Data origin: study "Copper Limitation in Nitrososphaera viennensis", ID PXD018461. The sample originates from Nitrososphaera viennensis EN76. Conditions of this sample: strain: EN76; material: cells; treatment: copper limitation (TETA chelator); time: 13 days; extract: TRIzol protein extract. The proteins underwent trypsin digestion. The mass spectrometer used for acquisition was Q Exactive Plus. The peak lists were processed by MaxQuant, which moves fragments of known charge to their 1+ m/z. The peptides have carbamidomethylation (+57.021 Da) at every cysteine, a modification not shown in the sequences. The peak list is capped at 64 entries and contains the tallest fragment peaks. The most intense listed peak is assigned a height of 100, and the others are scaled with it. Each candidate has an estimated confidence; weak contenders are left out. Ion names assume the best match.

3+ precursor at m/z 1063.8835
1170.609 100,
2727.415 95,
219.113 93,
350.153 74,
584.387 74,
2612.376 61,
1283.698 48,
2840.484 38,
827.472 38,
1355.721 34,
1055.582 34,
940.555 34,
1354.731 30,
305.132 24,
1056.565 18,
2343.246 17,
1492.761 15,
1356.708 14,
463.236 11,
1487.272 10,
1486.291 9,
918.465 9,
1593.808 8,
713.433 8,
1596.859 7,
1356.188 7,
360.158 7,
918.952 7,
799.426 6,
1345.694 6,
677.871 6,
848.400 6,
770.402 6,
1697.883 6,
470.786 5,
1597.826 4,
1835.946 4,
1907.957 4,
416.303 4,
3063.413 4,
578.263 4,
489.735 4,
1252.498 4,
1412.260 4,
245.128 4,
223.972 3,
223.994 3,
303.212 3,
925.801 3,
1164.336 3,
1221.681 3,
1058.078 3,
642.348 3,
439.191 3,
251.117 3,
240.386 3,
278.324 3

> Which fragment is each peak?
303.212 [y2 +KR]; 416.303 [y3 +L]; 584.387 [y5 +PA]; 713.433 [y6 +E]; 827.472 [y7 +N]; 940.555 [y8 +L]; 470.786 [y8 2+]; 1055.582 [y9 +D]; 1170.609 [y10 +D]; 1283.698 [y11 +L]; 642.348 [y11 2+]; 1354.731 [y12 +A]; 677.871 [y12 2+]; 770.402 [y14 2+ +NA]; 1697.883 [y16 +TG]; 2612.376 [y24]; 2727.415 [y25 +D]; 2840.484 [y26 +I]; 219.113 [b2 +AF]; 350.153 [b3 +M]; 463.236 [b4 +I]; 578.263 [b5 +D]; 848.400 [b8 +GNV]; 1345.694 [b12]; 1492.761 [b13 +F]; 1593.808 [b14 +T]; 918.465 [b17 2+ +GNA]; 360.158 [internal-MID]

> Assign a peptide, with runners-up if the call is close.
{"AFMIDGNVLDRLFTGNAALDDLNEPALKR": "firm"}

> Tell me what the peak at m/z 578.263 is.
The peak at m/z 578.263 is the ion b5, which here means the first 5 residues (AFMID), charge 1+.

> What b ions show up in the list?
b2, b3, b4, b5, b8, b12, b13, b14 and b17.

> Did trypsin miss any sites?
2, on the C-terminal side of R11 and K28.